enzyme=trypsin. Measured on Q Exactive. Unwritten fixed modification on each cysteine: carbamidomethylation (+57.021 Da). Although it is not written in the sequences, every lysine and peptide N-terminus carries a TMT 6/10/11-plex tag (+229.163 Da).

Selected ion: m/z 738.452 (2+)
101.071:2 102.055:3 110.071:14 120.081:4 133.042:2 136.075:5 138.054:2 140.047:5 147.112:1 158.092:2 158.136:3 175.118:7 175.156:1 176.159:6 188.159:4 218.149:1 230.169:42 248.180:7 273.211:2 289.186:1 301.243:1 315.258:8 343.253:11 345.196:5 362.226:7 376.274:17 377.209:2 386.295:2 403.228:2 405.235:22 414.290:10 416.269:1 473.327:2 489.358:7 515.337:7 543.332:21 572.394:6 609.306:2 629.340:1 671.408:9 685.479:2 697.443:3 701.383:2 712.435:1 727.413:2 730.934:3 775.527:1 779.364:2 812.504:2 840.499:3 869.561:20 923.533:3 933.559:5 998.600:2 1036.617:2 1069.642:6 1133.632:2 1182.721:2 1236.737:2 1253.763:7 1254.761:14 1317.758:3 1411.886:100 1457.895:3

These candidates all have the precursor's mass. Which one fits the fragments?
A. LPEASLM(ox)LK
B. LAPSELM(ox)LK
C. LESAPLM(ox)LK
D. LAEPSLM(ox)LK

(D)
Matching the b and y ions to the spectrum gives 6 for A, 7 for B, 6 for C and 9 for D.

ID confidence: almost certain, 99%
Assigned peaks: 102.06: E immonium | 230.17: tag ion | 315.26: a1 | 343.25: b1 | 376.27: y1 | 386.30: a2 | 414.29: b2 | 489.36: y2 | 515.34: a3 | 543.33: b3 | 572.39: y3-CH4SO | 685.48: y4-CH4SO | 727.41: b5 | 812.50: a6 | 840.50: b6 | 869.56: y6-CH4SO | 923.53: b7-CH4SO | 933.56: y6 | 998.60: y7-CH4SO | 1036.62: b8-CH4SO | 1069.64: y8-CH4SO | 1133.63: y8